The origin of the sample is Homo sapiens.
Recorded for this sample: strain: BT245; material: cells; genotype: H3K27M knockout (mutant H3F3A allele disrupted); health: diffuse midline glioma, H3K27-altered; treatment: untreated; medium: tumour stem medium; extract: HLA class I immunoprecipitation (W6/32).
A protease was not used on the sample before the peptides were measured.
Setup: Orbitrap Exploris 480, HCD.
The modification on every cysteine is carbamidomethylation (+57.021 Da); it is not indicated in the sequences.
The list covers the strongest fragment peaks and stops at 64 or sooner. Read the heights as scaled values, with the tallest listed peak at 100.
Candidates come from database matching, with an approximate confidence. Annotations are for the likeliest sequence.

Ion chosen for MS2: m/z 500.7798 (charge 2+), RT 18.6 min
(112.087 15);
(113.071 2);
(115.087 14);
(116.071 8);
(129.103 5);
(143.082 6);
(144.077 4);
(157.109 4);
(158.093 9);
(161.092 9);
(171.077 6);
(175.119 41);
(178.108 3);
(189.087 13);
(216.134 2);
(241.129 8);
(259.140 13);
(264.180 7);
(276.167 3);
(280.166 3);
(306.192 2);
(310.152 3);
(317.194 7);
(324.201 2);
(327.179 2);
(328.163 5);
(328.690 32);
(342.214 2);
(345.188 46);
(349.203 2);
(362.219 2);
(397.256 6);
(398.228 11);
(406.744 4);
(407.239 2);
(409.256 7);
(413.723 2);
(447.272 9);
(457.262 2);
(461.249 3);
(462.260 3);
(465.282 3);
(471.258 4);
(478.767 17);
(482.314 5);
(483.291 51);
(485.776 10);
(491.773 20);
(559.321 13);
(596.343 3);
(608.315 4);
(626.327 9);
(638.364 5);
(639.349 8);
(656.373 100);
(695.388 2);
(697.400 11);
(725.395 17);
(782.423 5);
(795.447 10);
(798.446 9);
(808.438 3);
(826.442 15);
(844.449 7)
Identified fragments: 175.119 y1 +R; 276.167 y2 +T; 559.321 y5 +PSV; 280.166 y5 2+; 656.373 y6 +P; 328.690 y6 2+; 406.744 y7 2+ +R; 457.262 y8 2+ +T; 189.087 b2 +ST; 345.188 b3 +R; 626.327 b6 +PPS; 725.395 b7 +V; 826.442 b8 +T; 413.723 b8 2+; 157.109 y1-H2O; 158.093 y1-NH3; 259.140 y2-NH3; 638.364 y6-H2O; 639.349 y6-NH3; 795.447 y7-NH3; 398.228 y7-NH3 2+; 171.077 b2-H2O; 327.179 b3-H2O; 328.163 b3-NH3; 608.315 b6-H2O; 808.438 b8-H2O; 161.092 a2; 317.194 a3; 697.400 a7; 798.446 a8; 491.773 prec-H2O 2+; 112.087 imm R-NH3
Candidates, best first:
  STRPPSVTR 0.99
Modifications: none | Calculated monoisotopic mass: 999.5461 Da | Mass error: -1.1 ppm | Neutral mass: 999.545 Da | Residues the ladder does not order: P5-S6